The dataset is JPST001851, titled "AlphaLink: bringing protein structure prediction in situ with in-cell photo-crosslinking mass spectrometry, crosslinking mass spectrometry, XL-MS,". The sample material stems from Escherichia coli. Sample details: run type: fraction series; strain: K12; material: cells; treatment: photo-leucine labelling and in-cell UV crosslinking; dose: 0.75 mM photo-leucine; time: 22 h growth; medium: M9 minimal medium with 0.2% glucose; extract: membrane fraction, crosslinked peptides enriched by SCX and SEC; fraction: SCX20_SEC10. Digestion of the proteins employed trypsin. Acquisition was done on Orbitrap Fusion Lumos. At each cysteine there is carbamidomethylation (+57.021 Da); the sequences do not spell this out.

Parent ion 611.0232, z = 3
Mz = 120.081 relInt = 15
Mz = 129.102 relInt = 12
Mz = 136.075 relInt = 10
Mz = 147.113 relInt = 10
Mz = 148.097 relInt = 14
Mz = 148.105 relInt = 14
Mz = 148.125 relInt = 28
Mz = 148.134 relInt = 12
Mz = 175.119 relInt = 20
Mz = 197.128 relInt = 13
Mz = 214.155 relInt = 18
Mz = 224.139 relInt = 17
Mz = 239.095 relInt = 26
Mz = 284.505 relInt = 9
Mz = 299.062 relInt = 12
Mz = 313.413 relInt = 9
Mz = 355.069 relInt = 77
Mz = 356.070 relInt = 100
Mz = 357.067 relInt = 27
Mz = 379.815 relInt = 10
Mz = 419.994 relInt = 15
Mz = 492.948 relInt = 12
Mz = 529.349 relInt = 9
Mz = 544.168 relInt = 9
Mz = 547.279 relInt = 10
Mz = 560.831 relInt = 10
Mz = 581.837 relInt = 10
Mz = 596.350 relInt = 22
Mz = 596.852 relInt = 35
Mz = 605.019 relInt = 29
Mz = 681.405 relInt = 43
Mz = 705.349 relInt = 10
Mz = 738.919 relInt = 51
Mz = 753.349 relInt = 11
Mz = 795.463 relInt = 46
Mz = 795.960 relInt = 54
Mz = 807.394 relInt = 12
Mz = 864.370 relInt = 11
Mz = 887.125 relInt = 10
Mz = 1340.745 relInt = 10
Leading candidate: QLIDGIAHELRTPLVR, probable, 90%
Mods: none; Formula: C81H139N25O23; Monoisotopic mass: 1830.0476 Da; Error: +0.1 ppm; Explained intensity: 37%; Bond coverage: 6 of 15; Species: Escherichia coli; Residues whose order the peaks leave open: Q1-L2, G5-I6, H8-V15
Peak labels: y1 (175.119); a2 (214.155); b2-H2O (224.139); y13+++ (492.948); y9++ (560.831); y10++ (596.350); precursor-H2O+++ (605.019); y12++ (681.405); y13++ (738.919); y14++ (795.463); y14++ 13C (795.960)